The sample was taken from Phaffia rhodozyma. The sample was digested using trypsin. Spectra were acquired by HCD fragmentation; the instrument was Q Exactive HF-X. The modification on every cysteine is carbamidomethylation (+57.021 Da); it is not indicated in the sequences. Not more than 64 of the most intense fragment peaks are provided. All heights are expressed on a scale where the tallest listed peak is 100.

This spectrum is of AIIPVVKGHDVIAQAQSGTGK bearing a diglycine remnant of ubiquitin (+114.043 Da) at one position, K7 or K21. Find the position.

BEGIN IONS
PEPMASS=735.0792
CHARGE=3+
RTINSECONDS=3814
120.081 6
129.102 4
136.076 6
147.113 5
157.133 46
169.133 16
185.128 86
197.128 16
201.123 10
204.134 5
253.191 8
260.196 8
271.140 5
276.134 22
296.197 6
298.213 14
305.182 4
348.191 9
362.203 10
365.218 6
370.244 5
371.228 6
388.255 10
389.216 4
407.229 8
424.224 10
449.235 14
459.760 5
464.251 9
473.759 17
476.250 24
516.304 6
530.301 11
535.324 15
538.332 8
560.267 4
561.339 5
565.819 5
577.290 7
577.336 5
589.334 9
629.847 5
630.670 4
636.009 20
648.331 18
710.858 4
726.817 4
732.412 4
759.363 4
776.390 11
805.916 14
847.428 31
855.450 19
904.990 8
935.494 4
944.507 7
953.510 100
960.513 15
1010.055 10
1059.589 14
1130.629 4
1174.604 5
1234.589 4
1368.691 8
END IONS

The fragment evidence, y7 at 648.331, y9 at 847.428 and y10 at 960.513, agrees with K7 but not with K21. site: K7 | peptide: AIIPVVK(gg)GHDVIAQAQSGTGK.

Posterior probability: 0.99
Marked peaks:
- 129.102: y1-H2O
- 147.113: y1
- 157.133: a2
- 169.133: internal PV-CO
- 185.128: b2
- 197.128: internal PV
- 204.134: y2
- 271.140: internal AQA
- 296.197: internal PVV
- 298.213: b3
- 305.182: y3
- 362.203: y4
- 449.235: y5
- 538.332: internal PVVK(gg)
- 560.267: y6-NH3
- 577.290: y6
- 636.009: y18(3+)
- 648.331: y7
- 732.412: internal PVVK(gg)GH
- 759.363: y8-NH3
- 776.390: y8
- 805.916: y15(2+)
- 847.428: y9
- 855.450: y16(2+)
- 904.990: y17(2+)
- 944.507: y18-H2O(2+)
- 953.510: y18(2+)
- 960.513: y10
- 1010.055: y19(2+)
- 1059.589: y11
- 1174.604: y12
- 1368.691: y14